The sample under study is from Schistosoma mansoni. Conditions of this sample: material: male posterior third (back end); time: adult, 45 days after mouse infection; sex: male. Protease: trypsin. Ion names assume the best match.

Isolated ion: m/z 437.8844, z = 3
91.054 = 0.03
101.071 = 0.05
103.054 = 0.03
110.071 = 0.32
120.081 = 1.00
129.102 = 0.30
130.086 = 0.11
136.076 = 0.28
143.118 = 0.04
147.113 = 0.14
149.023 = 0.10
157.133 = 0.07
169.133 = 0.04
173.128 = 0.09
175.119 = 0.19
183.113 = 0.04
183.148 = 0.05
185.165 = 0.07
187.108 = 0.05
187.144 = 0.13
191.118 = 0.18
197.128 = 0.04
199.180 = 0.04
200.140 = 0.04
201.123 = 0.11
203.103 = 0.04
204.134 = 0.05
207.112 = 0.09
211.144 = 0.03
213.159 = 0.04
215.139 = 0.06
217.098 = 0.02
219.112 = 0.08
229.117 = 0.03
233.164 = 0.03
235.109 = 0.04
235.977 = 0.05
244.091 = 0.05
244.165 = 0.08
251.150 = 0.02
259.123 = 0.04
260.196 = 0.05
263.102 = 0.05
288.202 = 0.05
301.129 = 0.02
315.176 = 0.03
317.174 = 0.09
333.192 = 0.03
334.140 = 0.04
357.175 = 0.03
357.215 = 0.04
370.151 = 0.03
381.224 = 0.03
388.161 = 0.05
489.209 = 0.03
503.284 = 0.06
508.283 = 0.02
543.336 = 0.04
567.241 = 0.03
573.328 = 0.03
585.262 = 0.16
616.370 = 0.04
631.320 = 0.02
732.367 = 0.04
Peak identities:
m/z 110.07: imm H
m/z 120.08: imm F
m/z 129.10: y_1-H2O
m/z 130.09: y_1-NH3
m/z 136.08: imm Y
m/z 147.11: y_1
m/z 173.13: internal VT-CO
m/z 183.11: internal VT-H2O
m/z 191.12: y_3++
m/z 201.12: internal VT
m/z 219.11: b_2
m/z 235.11: internal FD-CO
m/z 244.17: y_2
m/z 263.10: internal FD
m/z 301.13: internal YH
m/z 334.14: internal AFD
m/z 370.15: internal SYH-H2O
m/z 381.22: y_3
m/z 388.16: internal SYH
m/z 489.21: internal TSYH
m/z 631.32: y_5
m/z 732.37: y_6
Leading candidate: FAFDVTSYHPK (almost certain)
Modifications: none
Formula: C63H86N14O17
Theoretical neutral mass: 1310.6295 Da
Precursor error: +1.4 ppm
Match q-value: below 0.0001
Organism: Schistosoma mansoni
Observed mass: 1310.631 Da